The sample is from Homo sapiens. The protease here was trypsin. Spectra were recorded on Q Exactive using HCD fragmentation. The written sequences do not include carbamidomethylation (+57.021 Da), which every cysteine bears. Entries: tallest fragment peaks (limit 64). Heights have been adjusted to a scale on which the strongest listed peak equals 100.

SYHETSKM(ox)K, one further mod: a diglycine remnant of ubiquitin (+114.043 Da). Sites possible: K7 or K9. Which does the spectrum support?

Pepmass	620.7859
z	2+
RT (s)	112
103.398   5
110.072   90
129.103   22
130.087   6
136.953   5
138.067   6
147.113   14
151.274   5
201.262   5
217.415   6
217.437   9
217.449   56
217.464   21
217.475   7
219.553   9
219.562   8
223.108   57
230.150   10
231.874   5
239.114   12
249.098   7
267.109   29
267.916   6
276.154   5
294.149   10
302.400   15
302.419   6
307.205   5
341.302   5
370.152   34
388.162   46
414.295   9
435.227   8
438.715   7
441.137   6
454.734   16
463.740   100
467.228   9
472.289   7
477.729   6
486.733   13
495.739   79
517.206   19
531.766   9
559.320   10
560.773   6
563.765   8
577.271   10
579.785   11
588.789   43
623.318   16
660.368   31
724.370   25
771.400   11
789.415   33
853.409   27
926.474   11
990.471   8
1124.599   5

SYHETSK(gg)M(ox)K, with K7 as the site. The assignment to K7 agrees with y1 at 147.113 and y2 at 294.149, while the assignment to K9 does not.

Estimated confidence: high
Annotated peaks:
- 110.072: immonium H
- 129.103: y1-18
- 130.087: y1-17
- 147.113: y1
- 223.108: a2
- 230.150: y2-64
- 239.114: internal HE-28
- 249.098: internal HE-18
- 267.109: internal HE
- 294.149: y2
- 370.152: b3-18
- 388.162: b3
- 463.740: y7-64^2
- 472.289: y3-64
- 486.733: y7-18^2
- 495.739: y7^2
- 517.206: b4
- 559.320: y4-64
- 577.271: y8^2
- 588.789: p-64^2
- 623.318: y4
- 660.368: y5-64
- 724.370: y5
- 789.415: y6-64
- 853.409: y6
- 926.474: y7-64
- 990.471: y7